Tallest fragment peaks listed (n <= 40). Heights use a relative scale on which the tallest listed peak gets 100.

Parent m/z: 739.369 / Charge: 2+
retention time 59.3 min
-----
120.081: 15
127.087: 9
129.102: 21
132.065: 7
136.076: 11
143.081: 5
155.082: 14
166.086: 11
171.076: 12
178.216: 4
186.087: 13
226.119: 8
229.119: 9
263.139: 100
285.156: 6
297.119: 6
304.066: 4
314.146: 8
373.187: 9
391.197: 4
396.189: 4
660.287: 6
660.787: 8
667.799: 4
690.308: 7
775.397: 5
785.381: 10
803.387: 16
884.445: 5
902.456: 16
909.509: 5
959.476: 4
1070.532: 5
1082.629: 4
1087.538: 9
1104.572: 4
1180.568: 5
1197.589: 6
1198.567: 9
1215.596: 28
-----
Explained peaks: 166.086 is y1 +F, 263.139 is y2 +P, 391.197 is y3 +Q, 690.308 is b7, 803.387 is b8 +I, 902.456 is b9 +V, 959.476 is b10 +G, 1087.538 is b11 +Q, 1215.596 is b12 +Q, 373.187 is y3-18, 785.381 is b8-18, 884.445 is b9-18, 1197.589 is b12-18, 1198.567 is b12-17, 775.397 is a8, 186.087 is int. GQ, 226.119 is int. QP, 285.156 is int. VGQ, 314.146 is int. GQQ, 120.081 is imm F
Ranking:
#1 NDKSTGSIVGQQPF (99%)
Modifications: none | Elemental formula: C63H100N18O23 | Monoisotopic mass: 1476.7209 Da | Bonds covered: 7 of 13 | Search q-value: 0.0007 | Species: Homo sapiens | Measured neutral mass: 1476.723 Da

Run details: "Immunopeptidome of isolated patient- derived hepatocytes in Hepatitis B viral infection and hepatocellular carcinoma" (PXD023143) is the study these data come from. The sample was prepared from Homo sapiens. Recorded for this sample: extract: HLA-I bound peptides (immunoprecipitation). The samples were not digested with a protease. MS instrument: Orbitrap Fusion Lumos | fragmentation: HCD.